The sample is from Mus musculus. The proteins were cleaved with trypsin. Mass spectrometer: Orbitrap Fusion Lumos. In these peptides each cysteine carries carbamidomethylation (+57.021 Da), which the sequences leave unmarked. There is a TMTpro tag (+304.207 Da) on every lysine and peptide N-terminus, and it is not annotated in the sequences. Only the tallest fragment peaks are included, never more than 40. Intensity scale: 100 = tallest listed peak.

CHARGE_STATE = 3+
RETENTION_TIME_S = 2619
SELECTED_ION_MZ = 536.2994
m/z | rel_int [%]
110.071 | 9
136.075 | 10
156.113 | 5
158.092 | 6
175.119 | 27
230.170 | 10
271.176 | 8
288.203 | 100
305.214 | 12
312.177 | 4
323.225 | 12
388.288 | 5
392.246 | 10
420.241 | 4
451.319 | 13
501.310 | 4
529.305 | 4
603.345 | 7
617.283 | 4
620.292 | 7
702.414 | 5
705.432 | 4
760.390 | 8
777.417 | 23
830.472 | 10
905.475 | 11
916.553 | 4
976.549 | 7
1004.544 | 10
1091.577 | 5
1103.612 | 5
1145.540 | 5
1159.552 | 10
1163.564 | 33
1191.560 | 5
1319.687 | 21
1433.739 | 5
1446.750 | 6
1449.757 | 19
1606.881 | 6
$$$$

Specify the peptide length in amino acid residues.
A total of 11 residues.

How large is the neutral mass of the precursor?
1605.876 Da = 3 × (m/z − 1.00728).

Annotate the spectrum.
158.092 y1-NH3; 175.119 y1; 271.176 y2-NH3; 288.203 y2; 305.214 tag ion; 392.246 b1; 603.345 y5; 702.414 y6; 760.390 b4-NH3; 777.417 b4; 830.472 y7; 905.475 b5; 976.549 a6; 1004.544 b6; 1103.612 b7; 1319.687 b9; 1606.881 parent

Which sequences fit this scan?
SRNDQVVTDLR (high, 99%)

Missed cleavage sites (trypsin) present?
Missed cleavages: 1; C-terminal to R2.

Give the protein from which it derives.
Argininosuccinate lyase (Asl, Q91YI0), residues 112 to 122.

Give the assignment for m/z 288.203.
The peak at m/z 288.203 is the ion y2, which here means the last 2 residues (LR), charge 1+.